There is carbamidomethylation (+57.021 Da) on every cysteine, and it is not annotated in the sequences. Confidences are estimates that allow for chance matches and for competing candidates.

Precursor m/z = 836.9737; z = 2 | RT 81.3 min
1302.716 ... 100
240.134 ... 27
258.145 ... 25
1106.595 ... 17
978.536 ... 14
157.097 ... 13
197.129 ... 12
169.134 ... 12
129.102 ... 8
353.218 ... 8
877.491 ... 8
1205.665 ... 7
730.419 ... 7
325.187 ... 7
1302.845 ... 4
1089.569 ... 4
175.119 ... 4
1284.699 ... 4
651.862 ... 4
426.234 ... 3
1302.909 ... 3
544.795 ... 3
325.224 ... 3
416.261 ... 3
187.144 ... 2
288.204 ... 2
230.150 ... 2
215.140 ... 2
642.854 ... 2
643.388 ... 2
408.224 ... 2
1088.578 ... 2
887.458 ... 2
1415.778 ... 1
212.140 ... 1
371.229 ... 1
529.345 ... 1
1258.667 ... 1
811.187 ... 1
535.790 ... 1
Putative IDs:
#1 [Carbamyl]-ITIPVQTFSNLQIR (very high)
Modifications: carbamylation on the N-terminus
Chemical formula: C75H125N21O22
Error: +1.2 ppm
Intensity explained: 94%
Precursor neutral mass: 1671.933 Da
Stretches of unproven order: none
Ion assignments:
m/z 1302.716: y11
m/z 240.134: b2-H2O
m/z 258.145: b2
m/z 1106.595: y9
m/z 978.536: y8
m/z 157.097: b1
m/z 197.129: internal PV
m/z 169.134: internal PV-CO
m/z 129.102: a1
m/z 353.218: b3-H2O
m/z 877.491: y7
m/z 1205.665: y10
m/z 730.419: y6
m/z 325.187: internal PVQ
m/z 1089.569: y9-NH3
m/z 175.119: y1
m/z 1284.699: y11-H2O
m/z 651.862: y11++
m/z 426.234: internal PVQT
m/z 544.795: y9-H2O++
m/z 416.261: y3
m/z 187.144: internal TI-CO
m/z 288.204: y2
m/z 230.150: a2
m/z 215.140: internal TI
m/z 642.854: y11-H2O++
m/z 643.388: y5
m/z 1088.578: y9-H2O
m/z 371.229: b3
m/z 529.345: y4

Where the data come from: The origin of the sample is Homo sapiens. The sample: clinical group: histologically normal; time: adult; material: spinal cord; extract: basic reversed-phase peptide fractionation; method: basic reversed-phase fractionation, LTQ Orbitrap Elite; fraction: 07. The proteins were cleaved with trypsin. The spectra were recorded with HCD fragmentation.